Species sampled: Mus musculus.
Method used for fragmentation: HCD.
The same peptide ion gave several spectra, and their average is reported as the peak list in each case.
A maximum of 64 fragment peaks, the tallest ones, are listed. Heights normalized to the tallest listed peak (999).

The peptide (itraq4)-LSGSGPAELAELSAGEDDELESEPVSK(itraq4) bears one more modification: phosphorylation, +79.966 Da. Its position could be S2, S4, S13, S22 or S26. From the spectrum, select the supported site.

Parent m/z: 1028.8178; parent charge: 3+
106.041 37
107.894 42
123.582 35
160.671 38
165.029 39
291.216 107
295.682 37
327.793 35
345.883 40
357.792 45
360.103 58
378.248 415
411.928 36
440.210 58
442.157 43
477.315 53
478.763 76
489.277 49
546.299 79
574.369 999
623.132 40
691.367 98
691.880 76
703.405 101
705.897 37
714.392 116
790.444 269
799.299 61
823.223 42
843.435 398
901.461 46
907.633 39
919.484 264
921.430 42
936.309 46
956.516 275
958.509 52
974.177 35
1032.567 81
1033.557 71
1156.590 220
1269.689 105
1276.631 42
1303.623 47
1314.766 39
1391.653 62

(itraq4)-LSGSGPAELAELS(ph)AGEDDELESEPVSK(itraq4), modified at S13. It is S13, and not S4, that fits b8 at 843.435, b9 at 956.516 and b11 at 1156.590. With the modification on S13 there is a fit to y6 at 790.444, y7 at 919.484 and y8 at 1032.567; with it on S22 there is not. With the modification on S13 there is a fit to b8 at 843.435, b9 at 956.516 and b11 at 1156.590; with it on S2 there is not.

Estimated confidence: 0.99
Fragment matches: 291.216: y1 | 360.103: int. EDD | 378.248: y2 | 477.315: y3 | 489.277: b4 | 546.299: b5 | 574.369: y4 | 703.405: y5 | 714.392: b7 | 790.444: y6 | 843.435: b8 | 901.461: y7-H2O | 919.484: y7 | 956.516: b9 | 1032.567: y8 | 1033.557: y8 iso1 | 1156.590: b11 | 1269.689: b12 | 1276.631: y10 | 1391.653: y11